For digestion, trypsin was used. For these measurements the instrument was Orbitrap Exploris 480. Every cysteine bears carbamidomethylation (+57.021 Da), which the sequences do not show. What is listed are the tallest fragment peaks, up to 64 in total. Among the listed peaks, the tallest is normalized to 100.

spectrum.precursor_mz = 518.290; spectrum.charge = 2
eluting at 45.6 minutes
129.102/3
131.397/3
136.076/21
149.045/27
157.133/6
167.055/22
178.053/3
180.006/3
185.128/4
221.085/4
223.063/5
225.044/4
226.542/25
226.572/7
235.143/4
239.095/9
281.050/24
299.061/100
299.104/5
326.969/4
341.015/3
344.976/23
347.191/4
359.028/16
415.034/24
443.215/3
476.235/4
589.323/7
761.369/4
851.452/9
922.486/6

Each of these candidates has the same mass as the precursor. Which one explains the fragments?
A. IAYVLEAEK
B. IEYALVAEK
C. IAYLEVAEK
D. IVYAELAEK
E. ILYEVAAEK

A
b and y ions that find a matching peak: 6 for A, 2 for B, 4 for C, 3 for D and 2 for E.

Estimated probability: 99%
Interpreted peaks: [(347.191, "y3"), (476.235, "y4"), (589.323, "y5"), (851.452, "y7"), (922.486, "y8"), (185.128, "b2"), (129.102, "y1-H2O"), (157.133, "a2"), (136.076, "immonium Y")]